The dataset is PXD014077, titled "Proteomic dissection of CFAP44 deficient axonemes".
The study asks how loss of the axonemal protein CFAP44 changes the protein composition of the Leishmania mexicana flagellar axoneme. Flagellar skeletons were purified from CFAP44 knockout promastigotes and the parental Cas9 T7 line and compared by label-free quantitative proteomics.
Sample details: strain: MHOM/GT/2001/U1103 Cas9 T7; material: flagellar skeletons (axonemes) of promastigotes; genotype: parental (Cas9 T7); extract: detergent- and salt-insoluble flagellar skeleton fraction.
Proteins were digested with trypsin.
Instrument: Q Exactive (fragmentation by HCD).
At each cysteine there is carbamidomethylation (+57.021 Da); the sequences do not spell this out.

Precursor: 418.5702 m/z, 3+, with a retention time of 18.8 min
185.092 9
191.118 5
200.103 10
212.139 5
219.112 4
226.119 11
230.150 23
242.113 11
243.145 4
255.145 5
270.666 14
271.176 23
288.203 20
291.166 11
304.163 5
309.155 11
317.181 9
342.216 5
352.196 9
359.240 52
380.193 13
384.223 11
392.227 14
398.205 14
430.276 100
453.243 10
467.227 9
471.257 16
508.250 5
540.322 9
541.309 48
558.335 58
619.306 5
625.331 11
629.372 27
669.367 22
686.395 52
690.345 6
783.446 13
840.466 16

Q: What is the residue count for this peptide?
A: The peptide has 13 residues.

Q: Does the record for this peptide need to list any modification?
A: None.

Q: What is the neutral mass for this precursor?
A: From (m/z − 1.00728) × 3 we get 1252.689 Da.

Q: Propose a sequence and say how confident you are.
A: {"TKSPGPGAQAALR": "near certain, 99%"}

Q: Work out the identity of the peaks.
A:
mz,ion
288.203,y2
359.240,y3
430.276,y4
558.335,y5
629.372,y6
686.395,y7
783.446,y8
392.227,y8 2+
840.466,y9
230.150,b2
317.181,b3
471.257,b5
625.331,b7
271.176,y2-NH3
342.216,y3-NH3
541.309,y5-NH3
669.367,y7-NH3
212.139,b2-H2O
453.243,b5-H2O
304.163,b7-H2O 2+
185.092,internal SP
200.103,internal AQ
226.119,internal PGA
242.113,internal SPG
309.155,internal PGPG
380.193,internal PGPGA
384.223,internal QAAL
508.250,internal PGPGAQ

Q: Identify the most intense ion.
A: mz=430.276; ion=y4; description=the last 4 residues (AALR), charge 1+

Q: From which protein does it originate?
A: 40S ribosomal protein S14 (LMXM_28_0960, E9AZR2), residues 98 to 110.

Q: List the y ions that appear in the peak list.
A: y2, y3, y4, y5, y6, y7, y8 and y9.